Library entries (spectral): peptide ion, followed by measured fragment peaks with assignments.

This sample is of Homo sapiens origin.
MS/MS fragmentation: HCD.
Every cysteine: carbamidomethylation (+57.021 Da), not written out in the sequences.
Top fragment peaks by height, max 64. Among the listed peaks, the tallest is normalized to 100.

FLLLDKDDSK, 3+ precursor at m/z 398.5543
110.073 3; 120.082 100 = Imm-F; 129.103 19 = y1-H2O; 130.087 5 = y1-NH3;
147.114 9 = y1; 175.120 1; 183.114 1; 185.165 3;
195.088 1; 197.130 3; 199.109 1; 199.182 37 = int LL-CO;
200.140 4; 215.140 6; 216.136 4 = y2-H2O; 226.120 4;
227.176 11 = int LL; 229.118 1 = int LD; 233.166 40 = a2; 234.146 30 = y2;
239.115 3; 243.134 2; 244.130 5 = int DK; 261.161 10 = b2;
282.170 1; 305.992 1; 341.147 1; 349.174 6 = y3;
352.199 1; 354.161 2 = y6++; 355.212 2; 357.215 1 = b6-NH3++;
359.157 5 = int DKD; 410.708 12 = y7++; 438.272 1; 464.202 10 = y4;
466.241 3; 466.289 1; 467.250 18 = y8++; 472.244 4 = b8-NH3++;
474.184 8 = int DKDD; 484.255 3; 523.791 5 = y9++; 543.206 1;
561.216 1; 563.332 4; 579.330 3; 585.328 2;
587.269 7; 592.296 11 = y5; 597.339 4; 674.305 3;
689.318 6 = y6-H2O; 690.308 3; 699.348 3; 700.354 12;
707.323 34 = y6; 725.397 3; 802.397 3 = y7-H2O; 813.436 3;
814.427 1; 820.409 25 = y7; 838.478 3; 933.493 3 = y8
Reliability: confident

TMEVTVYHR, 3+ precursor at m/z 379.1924
110.072 11 = Imm-H; 113.072 6; 128.108 2; 129.103 5;
136.076 15 = Imm-Y; 138.092 5; 139.087 3; 155.118 4;
156.103 5; 157.098 90; 158.092 2 = y1-NH3; 158.104 5;
170.064 2; 173.129 22 = int VT-CO; 175.120 36 = y1; 183.114 26 = int VT-H2O;
185.092 3; 187.091 5; 188.075 7; 201.124 57 = int VT;
205.101 48 = a2; 211.108 8 = int EV-H2O; 215.085 2 = b2-H2O; 229.119 8 = int EV;
233.096 22 = b2; 238.125 6 = y3++; 252.147 4; 261.091 19 = int ME;
277.141 2; 278.124 2; 287.660 5 = y4++; 294.142 5;
295.151 8 = y2-NH3; 301.131 9 = int YH; 312.152 7; 312.184 27;
313.182 4; 329.508 2; 330.167 3 = int EVT; 338.183 9 = y5++;
360.158 3 = int MEV; 362.139 6 = b3; 365.220 6; 383.231 3;
387.718 3 = y6++; 393.215 3; 411.226 4; 415.208 3;
434.227 2; 440.204 3; 443.239 10 = y7-H2O++; 458.216 8 = y3-NH3;
461.210 2 = b4; 475.243 100 = y3; 528.292 6; 574.312 42 = y4;
589.348 4; 631.335 4; 657.348 3 = y5-H2O; 658.335 5 = y5-NH3;
675.360 90 = y5; 774.428 20 = y6; 885.458 2 = y7-H2O; 903.472 6 = y7
Reliability: confident

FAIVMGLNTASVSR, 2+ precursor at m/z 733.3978
120.082 26 = Imm-F; 129.103 5; 136.076 7; 155.119 2;
171.150 11; 175.120 10 = y1; 185.165 16 = int IV-CO; 191.118 20 = a2;
199.146 8; 201.124 10; 203.122 5 = int VM-CO; 213.160 13 = int IV;
219.114 57 = b2; 219.148 3; 229.120 4; 231.118 4 = int VM;
237.124 10; 247.145 4; 262.152 18 = y2; 282.184 3;
284.197 9 = int AIV; 287.177 21; 300.193 6; 301.190 6;
318.184 5; 322.141 3; 332.198 67 = b3; 350.154 8;
360.232 2; 361.222 6 = y3; 370.217 8; 378.188 5;
386.246 4; 403.273 17 = a4; 431.267 21 = b4; 435.247 4;
448.253 19 = y4; 449.216 12; 450.230 4; 463.239 12;
469.286 6; 486.309 4; 519.290 15 = y5; 534.316 4 = a5;
562.311 6 = b5; 619.331 4 = b6; 620.340 14 = y6; 716.383 5;
743.453 3; 813.484 3; 814.501 9; 847.468 20 = y8;
886.460 5; 887.469 10 = y9-NH3; 904.490 100 = y9; 945.543 4;
1001.543 6; 1002.549 17; 1018.513 4 = y10-NH3; 1035.531 66 = y10;
1134.598 31 = y11; 1136.583 8; 1266.665 5; 1267.685 4
Reliability: confident

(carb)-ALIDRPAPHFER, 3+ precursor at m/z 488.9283
120.081 5 = Imm-F; 129.066 6; 129.102 6; 136.076 5;
147.113 6; 157.134 26; 158.092 10 = y1-NH3; 173.092 4;
175.119 34 = y1; 183.113 5; 183.149 9; 185.129 6;
199.180 10; 228.134 11 = b2; 230.077 4; 235.119 7 = int PH;
255.109 10; 260.197 9; 263.103 5; 272.136 5 = int DR;
277.118 4 = int FE; 294.648 9 = y4++; 304.161 7 = y2; 337.182 6;
341.219 9 = b3; 343.175 13 = y5++; 361.198 15; 368.193 4;
380.216 6; 385.219 10 = int IDR; 394.213 4; 413.218 5 = y10+++;
427.219 6 = y7++; 436.759 4; 440.224 4 = int DRPA; 450.913 7 = y11+++;
451.229 37 = y3; 478.277 8; 496.756 9 = y8-NH3++; 505.270 44 = y8++;
525.316 5; 553.309 10; 554.273 5 = y9-NH3++; 562.783 39 = y9++;
571.261 4 = y4-NH3; 588.288 25 = y4; 595.318 5 = b5-NH3; 610.814 7 = y10-NH3++;
619.325 100 = y10++; 666.393 9; 667.856 4; 675.867 51 = y11++;
685.341 21 = y5; 688.414 26; 709.433 5; 735.414 5;
737.429 6; 752.441 6 = a7; 756.378 6 = y6; 763.409 9 = b7-NH3;
780.435 9 = b7; 787.419 5; 853.432 33 = y7; 1107.534 4 = y9-NH3
Reliability: confident